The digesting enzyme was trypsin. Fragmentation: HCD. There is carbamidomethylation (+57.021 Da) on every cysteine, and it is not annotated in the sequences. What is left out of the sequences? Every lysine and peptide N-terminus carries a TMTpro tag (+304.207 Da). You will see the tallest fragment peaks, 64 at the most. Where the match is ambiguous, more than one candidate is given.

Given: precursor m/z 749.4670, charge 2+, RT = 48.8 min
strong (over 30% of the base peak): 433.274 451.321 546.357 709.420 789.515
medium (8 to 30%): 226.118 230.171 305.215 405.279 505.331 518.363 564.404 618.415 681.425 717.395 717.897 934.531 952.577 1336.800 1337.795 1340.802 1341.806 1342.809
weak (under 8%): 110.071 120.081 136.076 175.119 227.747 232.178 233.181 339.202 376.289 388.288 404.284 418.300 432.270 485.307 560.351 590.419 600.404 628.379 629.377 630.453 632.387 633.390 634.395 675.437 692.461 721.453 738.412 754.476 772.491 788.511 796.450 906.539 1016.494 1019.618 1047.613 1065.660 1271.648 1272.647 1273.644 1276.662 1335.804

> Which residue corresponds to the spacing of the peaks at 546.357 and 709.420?
That is a gap of 163.063, so it matches tyrosine (Y) (residue mass 163.063).

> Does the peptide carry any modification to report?
No modifications to list.

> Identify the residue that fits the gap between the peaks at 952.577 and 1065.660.
The separation is 113.083, consistent with leucine or isoleucine (L/I) at residue mass 113.084.

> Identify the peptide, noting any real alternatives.
QIYPQLK
Estimated confidence: almost certain
Alternative assignments: none found

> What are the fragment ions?
136.076: imm Y
226.118: internal PQ
305.215: whole tag
339.202: internal PQL
405.279: a1
433.274: b1
451.321: y1
518.363: a2
546.357: b2
564.404: y2
675.437: y3-NH3
681.425: a3
692.461: y3
709.420: b3
772.491: y4-NH3
789.515: y4
906.539: a5
934.531: b5
952.577: y5
1019.618: a6
1047.613: b6
1065.660: y6

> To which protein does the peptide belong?
3-hydroxyisobutyryl-CoA hydrolase, mitochondrial (HIBCH, Q6NVY1), residues 67 to 73.

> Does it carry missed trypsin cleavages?
Zero.

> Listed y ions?
y1, y2, y3, y4, y5 and y6.

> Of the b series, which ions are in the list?
b1, b2, b3, b5 and b6.